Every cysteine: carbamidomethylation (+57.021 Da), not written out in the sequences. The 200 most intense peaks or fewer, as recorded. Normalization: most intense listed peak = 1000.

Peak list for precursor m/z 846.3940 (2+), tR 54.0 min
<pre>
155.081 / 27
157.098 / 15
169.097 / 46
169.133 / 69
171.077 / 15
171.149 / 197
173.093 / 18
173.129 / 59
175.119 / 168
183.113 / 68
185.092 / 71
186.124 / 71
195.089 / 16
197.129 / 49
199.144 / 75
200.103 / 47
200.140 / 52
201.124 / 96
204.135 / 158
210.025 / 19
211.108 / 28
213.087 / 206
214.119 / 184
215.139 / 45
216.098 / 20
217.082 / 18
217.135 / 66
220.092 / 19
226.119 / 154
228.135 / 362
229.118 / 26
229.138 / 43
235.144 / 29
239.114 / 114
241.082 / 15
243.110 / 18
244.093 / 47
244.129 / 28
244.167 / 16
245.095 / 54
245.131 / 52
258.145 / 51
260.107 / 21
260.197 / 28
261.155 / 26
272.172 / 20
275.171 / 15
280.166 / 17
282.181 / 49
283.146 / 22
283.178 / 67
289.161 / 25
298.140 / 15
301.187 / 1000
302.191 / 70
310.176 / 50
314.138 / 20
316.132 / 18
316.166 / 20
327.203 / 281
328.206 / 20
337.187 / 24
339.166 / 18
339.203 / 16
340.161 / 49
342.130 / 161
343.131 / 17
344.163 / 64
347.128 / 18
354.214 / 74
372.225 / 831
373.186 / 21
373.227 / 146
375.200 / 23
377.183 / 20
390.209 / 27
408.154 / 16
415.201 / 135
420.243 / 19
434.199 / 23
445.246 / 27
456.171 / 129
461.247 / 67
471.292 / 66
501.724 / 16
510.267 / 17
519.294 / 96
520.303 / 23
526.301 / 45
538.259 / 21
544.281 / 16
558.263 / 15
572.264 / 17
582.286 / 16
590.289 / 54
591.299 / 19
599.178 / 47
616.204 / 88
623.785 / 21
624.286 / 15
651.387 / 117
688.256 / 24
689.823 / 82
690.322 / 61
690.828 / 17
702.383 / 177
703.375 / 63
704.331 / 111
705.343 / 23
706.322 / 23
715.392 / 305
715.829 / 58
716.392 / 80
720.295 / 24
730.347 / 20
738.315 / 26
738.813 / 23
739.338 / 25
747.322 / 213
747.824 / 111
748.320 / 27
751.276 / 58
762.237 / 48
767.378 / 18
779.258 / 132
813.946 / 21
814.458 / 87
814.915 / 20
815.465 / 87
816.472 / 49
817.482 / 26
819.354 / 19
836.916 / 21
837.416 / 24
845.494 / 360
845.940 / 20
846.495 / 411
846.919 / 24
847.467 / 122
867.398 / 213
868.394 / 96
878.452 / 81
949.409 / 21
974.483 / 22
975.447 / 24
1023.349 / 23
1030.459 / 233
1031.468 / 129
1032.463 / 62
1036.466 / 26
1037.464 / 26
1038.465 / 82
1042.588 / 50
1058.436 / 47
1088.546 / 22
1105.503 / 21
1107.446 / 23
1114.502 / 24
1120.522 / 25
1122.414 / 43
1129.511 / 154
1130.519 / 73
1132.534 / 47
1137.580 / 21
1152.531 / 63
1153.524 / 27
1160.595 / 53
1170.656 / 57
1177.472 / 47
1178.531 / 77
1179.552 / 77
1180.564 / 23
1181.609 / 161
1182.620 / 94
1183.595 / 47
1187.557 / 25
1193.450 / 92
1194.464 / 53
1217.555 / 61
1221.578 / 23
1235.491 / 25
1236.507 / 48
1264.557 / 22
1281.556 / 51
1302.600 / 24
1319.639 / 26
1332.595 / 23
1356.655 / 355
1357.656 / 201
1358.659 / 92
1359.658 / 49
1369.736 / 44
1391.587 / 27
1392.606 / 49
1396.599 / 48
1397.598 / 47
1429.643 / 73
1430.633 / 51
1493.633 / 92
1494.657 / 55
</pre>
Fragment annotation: 301.187: y3, 372.225: y4, 715.392: y7, 747.322: y13++, 171.149: a2, 342.130: internal-PDE, 204.135: y2, 226.119: internal-APG, 373.227: y4 M+1, 415.201: internal-PM(ox)VA, 456.171: internal-PDEN, 651.387: y7-CH4SO, 747.824: y13++ M+1, 1493.633: y13, 616.204: internal-PDENC, 1038.465: y9, 878.452: y8, 716.392: y7 M+1, 199.144: b2, 354.214: y4-H2O, 1429.643: y13-CH4SO, 186.124: y2-H2O, 302.191: y3 M+1, 283.178: y3-H2O, 471.292: y5, 344.163: internal-PM(ox)V, 1152.531: y10, 1217.555: y11-CH4SO, 1281.556: y11, 1396.599: y12, 1397.598: y12 M+1, 1391.587: b12, 748.320: y13++ M+2, 738.315: y13-H2O++, 738.813: y13-H2O++ M+1, 1332.595: y12-CH4SO, 974.483: y9-CH4SO, 1264.557: y11-NH3, 343.131: internal-PDE M+1
Peptide: VVPDENCYPM(ox)VAPGK [99%]
Mods: oxidation on M10
Elemental formula: C73H114N18O24S2
Calculated mass: 1690.7695 Da
Precursor mass error: +2.3 ppm
Intensity explained: 35%
Order taken from the database: P9-M10, G14-K15

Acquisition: The digesting enzyme was trypsin. Spectrometer: Q Exactive.